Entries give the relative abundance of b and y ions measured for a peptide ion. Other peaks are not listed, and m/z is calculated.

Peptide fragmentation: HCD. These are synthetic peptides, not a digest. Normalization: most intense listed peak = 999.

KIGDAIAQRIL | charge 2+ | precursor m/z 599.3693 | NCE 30
132.102 60 y1
242.186 130 b2
245.186 40 y2
299.208 20 b3
401.287 50 y3
414.235 160 b4
450.269 80 y8++
477.280 130 b9++
485.272 50 b5
529.346 60 y4
533.822 120 b10++
535.322 20 y10++
598.356 70 b6
600.383 310 y5
669.393 20 b7
713.467 170 y6
784.504 360 y7
899.531 60 y8
956.552 999 y9
1069.636 380 y10

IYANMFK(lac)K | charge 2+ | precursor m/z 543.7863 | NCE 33
147.113 686 y1
277.155 244 b2
347.229 423 y2
348.192 146 b3
405.713 37 y6++
494.297 206 y3
593.275 29 b5
625.338 138 y4
739.381 214 y5
810.418 999 y6
973.481 393 y7

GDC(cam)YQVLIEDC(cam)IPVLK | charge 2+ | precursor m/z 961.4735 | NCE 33
147.113 179 y1
260.197 289 y2
333.086 311 b3
456.318 999 y4
496.150 116 b4
723.277 110 b6
844.460 155 y7
973.502 174 y8
1086.586 286 y9
1199.670 353 y10
1298.739 211 y11

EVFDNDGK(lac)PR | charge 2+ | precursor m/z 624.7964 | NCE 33
175.119 999 y1
229.118 613 b2
272.172 429 y2
472.288 53 y3
529.309 284 y4
537.741 82 b9++
644.336 50 y5
758.379 104 y6
873.406 80 y7
1074.474 204 b9

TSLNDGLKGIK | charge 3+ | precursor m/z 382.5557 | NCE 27
147.113 340 y1
189.087 380 b2
223.160 20 y4++
260.197 30 y2
308.213 260 y6++
317.218 300 y3
365.727 140 y7++
416.214 10 b4
422.748 919 y8++
445.313 190 y4
479.290 989 y9++
522.806 959 y10++
558.397 50 y5
615.419 450 y6
730.446 639 y7
844.489 999 y8
886.463 10 b9